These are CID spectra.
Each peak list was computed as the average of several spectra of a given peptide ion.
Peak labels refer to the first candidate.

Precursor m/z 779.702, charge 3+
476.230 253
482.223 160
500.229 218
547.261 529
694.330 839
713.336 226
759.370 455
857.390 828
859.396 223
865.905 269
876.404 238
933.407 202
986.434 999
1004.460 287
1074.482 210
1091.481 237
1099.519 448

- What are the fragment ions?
  476.230 [y4], 482.223 [b5-H2O], 500.229 [b5], 547.261 [y5], 694.330 [y6], 713.336 [b7], 857.390 [y7], 876.404 [b8], 933.407 [b9], 986.434 [y8], 1004.460 [b10], 1091.481 [b11], 1099.519 [y9]

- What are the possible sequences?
  EALGEVNYGASFIEYFAEEAK [99%]

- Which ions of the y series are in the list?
  y4, y5, y6, y7, y8 and y9.

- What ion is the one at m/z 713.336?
  m/z 713.336 corresponds to b7, i.e. the first 7 residues (EALGEVN), charge 1+.

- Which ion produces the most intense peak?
  It is y8 at m/z 986.434: the last 8 residues (EYFAEEAK), charge 1+.